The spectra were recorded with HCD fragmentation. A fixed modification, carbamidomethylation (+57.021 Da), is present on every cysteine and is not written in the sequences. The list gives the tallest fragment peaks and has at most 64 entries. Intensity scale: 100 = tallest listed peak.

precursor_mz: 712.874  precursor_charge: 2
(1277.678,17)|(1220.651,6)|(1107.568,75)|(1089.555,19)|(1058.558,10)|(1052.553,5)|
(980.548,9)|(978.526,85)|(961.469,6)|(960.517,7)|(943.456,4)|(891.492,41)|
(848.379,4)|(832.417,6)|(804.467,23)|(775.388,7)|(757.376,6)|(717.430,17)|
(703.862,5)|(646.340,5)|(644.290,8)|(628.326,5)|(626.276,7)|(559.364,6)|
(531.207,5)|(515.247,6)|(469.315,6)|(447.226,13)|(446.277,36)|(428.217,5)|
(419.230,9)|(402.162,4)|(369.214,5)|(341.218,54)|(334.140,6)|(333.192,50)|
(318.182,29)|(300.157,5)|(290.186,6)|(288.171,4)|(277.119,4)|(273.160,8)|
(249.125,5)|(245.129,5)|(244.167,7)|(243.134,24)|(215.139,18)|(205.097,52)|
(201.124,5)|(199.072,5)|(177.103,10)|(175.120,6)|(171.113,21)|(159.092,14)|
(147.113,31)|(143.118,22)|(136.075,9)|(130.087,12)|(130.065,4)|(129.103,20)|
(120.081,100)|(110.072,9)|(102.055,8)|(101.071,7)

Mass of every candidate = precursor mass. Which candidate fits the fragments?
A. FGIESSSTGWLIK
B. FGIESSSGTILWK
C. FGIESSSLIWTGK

(B)

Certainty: 99%
Matched peaks: 120.081: F immonium | 978.526: y9 | 1107.568: y10 | 205.097: b2 | 333.192: y2 | 891.492: y8 | 446.277: y3 | 147.113: y1 | 318.182: b3 | 243.134: internal-IE | 804.467: y7 | 143.118: internal-GI-CO | 171.113: internal-GI | 129.103: y1-H2O | 1089.555: y10-H2O | 215.139: internal-TI | 1277.678: y12 | 717.430: y6 | 159.092: W immonium | 447.226: b4 | 130.087: y1-NH3 | 177.103: a2 | 419.230: a4 | 102.055: E immonium | 960.517: y9-H2O | 961.469: b10-H2O | 1220.651: y11 | 559.364: y4 | 290.186: a3 | 300.157: internal-GIE | 848.379: b9-H2O